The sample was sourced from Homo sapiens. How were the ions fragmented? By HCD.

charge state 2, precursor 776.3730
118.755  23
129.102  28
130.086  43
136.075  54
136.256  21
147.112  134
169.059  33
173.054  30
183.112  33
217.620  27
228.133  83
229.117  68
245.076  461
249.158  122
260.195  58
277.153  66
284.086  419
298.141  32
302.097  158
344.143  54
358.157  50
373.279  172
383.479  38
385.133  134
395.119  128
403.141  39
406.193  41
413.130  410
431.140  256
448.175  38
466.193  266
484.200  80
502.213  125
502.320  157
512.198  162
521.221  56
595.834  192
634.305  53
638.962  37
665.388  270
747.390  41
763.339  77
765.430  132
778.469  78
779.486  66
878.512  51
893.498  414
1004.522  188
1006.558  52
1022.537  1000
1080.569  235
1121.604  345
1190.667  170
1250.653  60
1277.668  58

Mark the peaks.
y1 +K at 147.11, y2 +L at 260.20, y3 +L at 373.28, y4 +E at 502.32, y5 +Y at 665.39, y6 +L at 778.47, y7 +D at 893.50, y8 +E at 1022.54, y9 +V at 1121.60, y10 +E at 1250.65, b3 +EGD at 302.10, b4 +E at 431.14, y1-H2O at 129.10, y1-NH3 at 130.09, y8-H2O at 1004.52, b2-H2O at 169.06, b3-H2O at 284.09, b4-H2O at 413.13, b5-H2O at 512.20, int(GD) at 173.05, int(EV) at 229.12, int(DE) at 245.08, int(LY-CO) at 249.16, int(LY) at 277.15, int(DEV) at 344.14, int(EVE) at 358.16, int(LYE) at 406.19, int(EDLY) at 521.22, Y immonium at 136.08

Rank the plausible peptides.
1. EGDEVEDLYELLK 99%

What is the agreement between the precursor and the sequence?
Expected m/z 776.3749; deviation -2.4 ppm.

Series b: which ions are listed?
b3 and b4.

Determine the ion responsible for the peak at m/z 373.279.
The peak at m/z 373.279 belongs to y3, i.e. the last 3 residues (LLK), charge 1+.

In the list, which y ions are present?
y1, y2, y3, y4, y5, y6, y7, y8, y9 and y10.